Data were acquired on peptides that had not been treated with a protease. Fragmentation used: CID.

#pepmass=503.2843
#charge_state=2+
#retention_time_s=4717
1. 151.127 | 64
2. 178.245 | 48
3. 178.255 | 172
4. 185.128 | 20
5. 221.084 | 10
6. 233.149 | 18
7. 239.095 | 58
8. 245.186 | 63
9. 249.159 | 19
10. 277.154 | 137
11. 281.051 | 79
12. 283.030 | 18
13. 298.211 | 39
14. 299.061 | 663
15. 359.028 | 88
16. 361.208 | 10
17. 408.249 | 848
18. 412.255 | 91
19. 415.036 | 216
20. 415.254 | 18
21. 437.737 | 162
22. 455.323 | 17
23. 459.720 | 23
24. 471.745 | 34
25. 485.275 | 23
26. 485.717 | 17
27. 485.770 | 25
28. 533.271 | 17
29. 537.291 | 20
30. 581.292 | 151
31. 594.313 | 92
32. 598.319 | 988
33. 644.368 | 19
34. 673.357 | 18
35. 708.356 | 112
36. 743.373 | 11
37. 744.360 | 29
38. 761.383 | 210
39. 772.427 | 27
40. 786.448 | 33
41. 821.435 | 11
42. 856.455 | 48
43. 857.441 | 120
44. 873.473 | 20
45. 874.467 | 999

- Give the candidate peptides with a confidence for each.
  ALLNGEYLL - 99%

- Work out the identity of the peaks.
  185.128 -> b2 | 245.186 -> y2 | 249.159 -> int. YL-28 | 277.154 -> int. YL | 298.211 -> b3 | 408.249 -> y3 | 412.255 -> b4 | 537.291 -> y4 | 581.292 -> b6-17 | 594.313 -> y5 | 598.319 -> b6 | 708.356 -> y6 | 743.373 -> b7-18 | 744.360 -> b7-17 | 761.383 -> b7 | 821.435 -> y7 | 856.455 -> b8-18 | 857.441 -> b8-17 | 874.467 -> b8

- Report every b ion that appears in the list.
  b2, b3, b4, b6, b7 and b8.